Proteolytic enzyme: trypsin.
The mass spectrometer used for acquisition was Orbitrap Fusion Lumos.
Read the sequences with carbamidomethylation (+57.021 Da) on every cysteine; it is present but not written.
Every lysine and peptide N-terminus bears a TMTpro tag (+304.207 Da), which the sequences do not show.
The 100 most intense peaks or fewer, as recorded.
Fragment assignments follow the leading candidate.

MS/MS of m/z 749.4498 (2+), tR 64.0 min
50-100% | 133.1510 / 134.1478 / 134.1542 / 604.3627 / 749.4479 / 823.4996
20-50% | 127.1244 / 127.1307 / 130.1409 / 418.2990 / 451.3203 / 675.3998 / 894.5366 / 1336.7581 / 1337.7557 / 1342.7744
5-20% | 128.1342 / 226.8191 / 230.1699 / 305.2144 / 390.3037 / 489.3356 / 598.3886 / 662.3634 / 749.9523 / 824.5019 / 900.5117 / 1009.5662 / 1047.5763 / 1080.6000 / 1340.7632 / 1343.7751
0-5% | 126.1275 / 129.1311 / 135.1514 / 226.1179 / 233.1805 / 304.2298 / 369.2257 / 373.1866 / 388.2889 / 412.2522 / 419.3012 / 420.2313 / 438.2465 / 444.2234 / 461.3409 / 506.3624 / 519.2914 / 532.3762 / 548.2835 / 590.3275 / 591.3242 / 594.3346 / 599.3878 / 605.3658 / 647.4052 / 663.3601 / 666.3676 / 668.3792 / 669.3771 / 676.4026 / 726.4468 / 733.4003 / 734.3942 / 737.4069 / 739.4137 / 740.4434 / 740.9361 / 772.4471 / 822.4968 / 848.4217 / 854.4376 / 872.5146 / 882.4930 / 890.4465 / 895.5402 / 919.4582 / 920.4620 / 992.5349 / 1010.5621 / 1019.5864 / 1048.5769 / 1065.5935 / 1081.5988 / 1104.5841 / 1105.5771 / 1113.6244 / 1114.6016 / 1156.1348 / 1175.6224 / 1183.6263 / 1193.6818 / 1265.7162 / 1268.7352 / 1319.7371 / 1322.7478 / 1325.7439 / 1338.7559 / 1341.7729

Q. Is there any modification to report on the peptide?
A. No, there is none to report.

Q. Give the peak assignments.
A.
451.3203 → y1+ +K
598.3886 → y2+ +F
726.4468 → y3+ +Q
823.4996 → y4+ +P
412.2522 → y4++
894.5366 → y5+ +A
1009.5662 → y6+ +D
1080.6000 → y7+ +A
418.2990 → b1+ +L
489.3356 → b2+ +A
604.3627 → b3+ +D
675.3998 → b4+ +A
772.4471 → b5+ +P
900.5117 → b6+ +Q
1047.5763 → b7+ +F
992.5349 → y6-NH3+
882.4930 → b6-H2O+
390.3037 → a1+
461.3409 → a2+
647.4052 → a4+
872.5146 → a6+
1019.5864 → a7+
740.4434 → precursor-H2O++
740.9361 → precursor-NH3++
749.4479 → precursor++
226.1179 → internal PQ
373.1866 → internal PQF
444.2234 → internal APQF
305.2144 → tag ion
126.1275 → reporter
127.1244 → reporter
127.1307 → reporter
128.1342 → reporter
129.1311 → reporter
130.1409 → reporter
133.1510 → reporter
134.1478 → reporter
134.1542 → reporter
135.1514 → reporter
419.3012 → b1+ 13C
599.3878 → y2+ 13C
605.3658 → b3+ 13C
676.4026 → b4+ 13C
749.9523 → precursor++ 13C
824.5019 → y4+ 13C
895.5402 → y5+ 13C
1010.5621 → y6+ 13C
1048.5769 → b7+ 13C
1081.5988 → y7+ 13C

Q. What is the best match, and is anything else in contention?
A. LADAPQFK
Confidence: very strong, 99%
Other possibilities: none found

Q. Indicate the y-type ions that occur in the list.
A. y1, y2, y3, y4, y5, y6 and y7.

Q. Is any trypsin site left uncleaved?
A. No site was missed.

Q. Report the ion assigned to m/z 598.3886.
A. Assignment for m/z 598.3886: y2+, i.e. the last 2 residues (FK), charge 1+.

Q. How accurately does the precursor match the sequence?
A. Calc. m/z 749.4497, error +0.2 ppm.